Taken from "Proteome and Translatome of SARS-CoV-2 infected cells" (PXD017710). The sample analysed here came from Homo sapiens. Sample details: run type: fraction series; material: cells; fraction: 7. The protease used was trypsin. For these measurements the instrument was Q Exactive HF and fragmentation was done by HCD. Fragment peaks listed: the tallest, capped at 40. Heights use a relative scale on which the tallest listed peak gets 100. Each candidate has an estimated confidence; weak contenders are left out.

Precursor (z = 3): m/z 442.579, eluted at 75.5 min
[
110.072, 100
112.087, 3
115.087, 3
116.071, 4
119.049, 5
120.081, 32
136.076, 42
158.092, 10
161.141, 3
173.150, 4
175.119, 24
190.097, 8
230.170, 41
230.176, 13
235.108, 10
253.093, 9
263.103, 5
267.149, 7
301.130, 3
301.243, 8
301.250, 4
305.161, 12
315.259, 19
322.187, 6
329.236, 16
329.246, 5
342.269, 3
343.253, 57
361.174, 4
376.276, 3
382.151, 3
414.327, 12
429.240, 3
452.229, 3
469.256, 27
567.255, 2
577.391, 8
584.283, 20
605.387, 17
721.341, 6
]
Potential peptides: {"(tmt)-LVYHDFFR": "confident"}
Mods: a TMT 6/10/11-plex tag on the N-terminus
Molecular formula: C62[13C]4H93N14[15N]O14
Calculated mass: 1324.7131 Da
Explained intensity: 84%
Bonds covered: 6 of 7
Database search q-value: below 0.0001
Protein: Elongator complex protein 5 (ELP5, Q8TE02)
Residues: 64-71
Neutral mass: 1324.715 Da
Fragment ions: {"imm(H)": 110.072, "imm(R-NH3)": 112.087, "imm(F)": 120.081, "imm(Y)": 136.076, "y1-NH3": 158.092, "y1": 175.119, "tag ion": 230.170, "DF-CO internal": 235.108, "HD internal": 253.093, "DF internal": 263.103, "YH internal": 301.130, "y2-NH3": 305.161, "a1": 315.259, "y2": 322.187, "b1": 343.253, "y5++": 361.174, "a2": 414.327, "b5++": 429.240, "y3-NH3": 452.229, "y3": 469.256, "y4-NH3": 567.255, "a3": 577.391, "y4": 584.283, "b3": 605.387, "y5": 721.341}